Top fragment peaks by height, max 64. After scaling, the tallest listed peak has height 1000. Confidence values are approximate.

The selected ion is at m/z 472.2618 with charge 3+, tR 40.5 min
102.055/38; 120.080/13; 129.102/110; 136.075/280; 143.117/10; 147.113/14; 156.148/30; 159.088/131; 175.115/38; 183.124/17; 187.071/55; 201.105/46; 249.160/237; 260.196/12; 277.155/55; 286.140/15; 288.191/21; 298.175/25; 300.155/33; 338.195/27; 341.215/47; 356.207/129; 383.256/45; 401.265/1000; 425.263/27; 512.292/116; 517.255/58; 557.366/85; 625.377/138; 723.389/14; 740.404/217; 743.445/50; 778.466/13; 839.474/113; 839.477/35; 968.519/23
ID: IYIGEVDISHIR
Certainty: 0.99
Calculated mass: 1413.7616 Da | Error: +1.4 ppm | Matched intensity: 39% | Bond coverage: 7 of 11 | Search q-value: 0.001
Peaks accounted for: 102.06 (E immonium) | 136.08 (Y immonium) | 249.16 (a2) | 277.16 (b2) | 286.14 (int. GEV) | 300.16 (int. IGE) | 425.26 (y3) | 512.29 (y4) | 625.38 (y5) | 740.40 (y6) | 839.47 (y7) | 968.52 (y8)

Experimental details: The sample was digested using trypsin.